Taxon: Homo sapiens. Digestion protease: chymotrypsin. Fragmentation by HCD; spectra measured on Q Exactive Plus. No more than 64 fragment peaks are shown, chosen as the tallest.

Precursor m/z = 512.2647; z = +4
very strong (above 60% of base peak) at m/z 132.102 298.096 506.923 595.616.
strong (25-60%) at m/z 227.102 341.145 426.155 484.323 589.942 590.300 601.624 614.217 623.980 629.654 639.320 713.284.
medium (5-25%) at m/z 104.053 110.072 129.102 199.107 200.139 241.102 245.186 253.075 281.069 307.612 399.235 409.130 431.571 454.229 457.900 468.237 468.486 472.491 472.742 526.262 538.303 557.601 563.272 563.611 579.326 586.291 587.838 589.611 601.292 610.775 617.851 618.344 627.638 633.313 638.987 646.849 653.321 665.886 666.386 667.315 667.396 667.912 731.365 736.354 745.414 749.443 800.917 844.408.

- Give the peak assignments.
    132.10 y_1 +L
  245.19 y_2 +L
  617.85 y_10++
  298.10 b_2 +C(cam)H
  426.16 b_3 +Q
  614.22 b_5 +MG
  307.61 b_5++
  713.28 b_6 +V
  610.78 b_10++
  667.32 b_11++ +L
  731.37 b_12++ +K
  844.41 b_14++ +PE
  563.27 b_14+++
  601.29 b_15+++ +N
  638.99 b_16+++ +L
  409.13 b_3-NH3
  341.15 internal PEN
  454.23 internal PENL
  104.05 Imm-M
  110.07 Imm-H
  563.61 b_14+++ M+1
  601.62 b_15+++ M+1
  639.32 b_16+++ M+1

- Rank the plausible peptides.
  * C(cam)HQMGVVHRDLKPENLL | confident